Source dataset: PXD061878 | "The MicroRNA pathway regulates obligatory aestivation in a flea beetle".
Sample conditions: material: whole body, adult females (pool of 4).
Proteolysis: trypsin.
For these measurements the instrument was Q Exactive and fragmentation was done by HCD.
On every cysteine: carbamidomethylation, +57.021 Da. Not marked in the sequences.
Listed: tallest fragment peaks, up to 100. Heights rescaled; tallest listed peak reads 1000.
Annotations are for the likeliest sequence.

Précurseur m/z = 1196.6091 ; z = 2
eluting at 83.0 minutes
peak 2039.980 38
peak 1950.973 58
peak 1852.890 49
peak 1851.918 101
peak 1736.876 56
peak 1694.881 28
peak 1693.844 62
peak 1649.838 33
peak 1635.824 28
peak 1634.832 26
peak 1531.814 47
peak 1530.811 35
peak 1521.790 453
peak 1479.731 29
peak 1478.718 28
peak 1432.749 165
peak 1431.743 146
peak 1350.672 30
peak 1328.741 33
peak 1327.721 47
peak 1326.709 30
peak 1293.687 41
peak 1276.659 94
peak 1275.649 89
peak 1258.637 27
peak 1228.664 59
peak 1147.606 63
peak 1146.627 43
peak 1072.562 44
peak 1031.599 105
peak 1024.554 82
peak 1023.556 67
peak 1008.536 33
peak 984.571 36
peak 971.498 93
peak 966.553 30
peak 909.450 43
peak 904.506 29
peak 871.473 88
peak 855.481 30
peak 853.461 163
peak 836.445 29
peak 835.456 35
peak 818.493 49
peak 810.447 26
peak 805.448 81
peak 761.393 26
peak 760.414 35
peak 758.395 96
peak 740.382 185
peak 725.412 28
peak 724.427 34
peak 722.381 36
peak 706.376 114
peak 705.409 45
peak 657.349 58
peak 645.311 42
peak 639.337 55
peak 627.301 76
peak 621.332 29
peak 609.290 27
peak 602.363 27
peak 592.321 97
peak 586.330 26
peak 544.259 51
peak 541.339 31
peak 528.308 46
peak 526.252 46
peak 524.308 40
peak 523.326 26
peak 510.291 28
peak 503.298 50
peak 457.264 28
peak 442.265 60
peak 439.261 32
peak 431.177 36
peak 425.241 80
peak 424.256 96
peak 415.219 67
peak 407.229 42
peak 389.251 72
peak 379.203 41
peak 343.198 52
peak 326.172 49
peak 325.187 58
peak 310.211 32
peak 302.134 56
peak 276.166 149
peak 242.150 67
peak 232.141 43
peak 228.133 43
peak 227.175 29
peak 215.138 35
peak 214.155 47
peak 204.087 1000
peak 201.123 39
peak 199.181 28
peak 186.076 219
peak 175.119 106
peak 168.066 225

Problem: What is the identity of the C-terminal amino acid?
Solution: Arginine, R.

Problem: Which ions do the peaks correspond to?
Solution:
- y1, 175.119
- a2, 214.155
- y2, 232.141
- b2, 242.150
- int. VDS, 302.134
- b3-H2O, 325.187
- b3-NH3, 326.172
- b3, 343.198
- int. TVVD, 415.219
- b4-H2O, 424.256
- b4-NH3, 425.241
- b4, 442.265
- b5-H2O, 523.326
- b5-NH3, 524.308
- b5, 541.339
- y5, 592.321
- b6-NH3, 639.337
- y6, 705.409
- y14++, 761.393
- y7, 818.493
- y10, 1031.599
- y11, 1146.627
- y12-NH3, 1276.659
- y12, 1293.687
- y14, 1521.790
- y15, 1649.838
- y16, 1736.876
- y17, 1851.918
- y18, 1950.973

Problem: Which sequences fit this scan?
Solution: QITVVDSQPMFDGGVLINVFGR - 0.90

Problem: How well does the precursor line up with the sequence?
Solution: The deviation from the calculated m/z of 1196.6201 is -9.2 ppm.

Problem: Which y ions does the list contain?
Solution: y1, y2, y5, y6, y7, y10, y11, y12, y14, y15, y16, y17 and y18.

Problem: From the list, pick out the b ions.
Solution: b2, b3, b4 and b5.